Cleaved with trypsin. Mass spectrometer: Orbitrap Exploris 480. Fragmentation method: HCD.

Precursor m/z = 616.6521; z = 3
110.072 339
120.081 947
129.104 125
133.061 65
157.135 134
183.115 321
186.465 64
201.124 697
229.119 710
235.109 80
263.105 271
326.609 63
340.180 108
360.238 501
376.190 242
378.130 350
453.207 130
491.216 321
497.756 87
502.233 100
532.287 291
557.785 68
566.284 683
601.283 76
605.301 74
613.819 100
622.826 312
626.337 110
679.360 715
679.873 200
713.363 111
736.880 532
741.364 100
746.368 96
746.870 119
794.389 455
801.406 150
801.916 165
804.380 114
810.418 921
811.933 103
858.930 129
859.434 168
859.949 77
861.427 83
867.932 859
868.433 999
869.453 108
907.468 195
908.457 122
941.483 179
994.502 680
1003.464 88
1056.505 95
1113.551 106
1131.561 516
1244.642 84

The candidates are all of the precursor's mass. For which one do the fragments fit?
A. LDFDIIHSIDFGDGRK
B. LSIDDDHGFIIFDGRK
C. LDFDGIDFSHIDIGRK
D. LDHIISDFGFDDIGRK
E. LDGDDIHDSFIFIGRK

A
A count of matched b and y ions gives 19 for A, 3 for B, 8 for C, 7 for D and 4 for E.

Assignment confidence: 0.99
Fragment annotation: 360.238 (y3 +GRK), 532.287 (y5 +GD), 679.360 (y6 +F), 340.180 (y6^2), 794.389 (y7 +D), 907.468 (y8 +I), 994.502 (y9 +S), 497.756 (y9^2), 1131.561 (y10 +H), 566.284 (y10^2), 1244.642 (y11 +I), 622.826 (y11^2), 736.880 (y13^2 +DI), 810.418 (y14^2 +F), 867.932 (y15^2 +D), 229.119 (b2 +LD), 376.190 (b3 +F), 491.216 (b4 +D), 941.483 (b8), 129.104 (y1-H2O), 1113.551 (y10-H2O), 613.819 (y11-H2O^2), 801.406 (y14-H2O^2), 858.930 (y15-H2O^2), 201.124 (a2), 235.109 (int(DF-CO)), 263.105 (int(DF)), 378.130 (int(DFD)), 110.072 (imm(H)), 120.081 (imm(F)), 859.434 (y15-H2O^2 13C), 868.433 (y15^2 13C)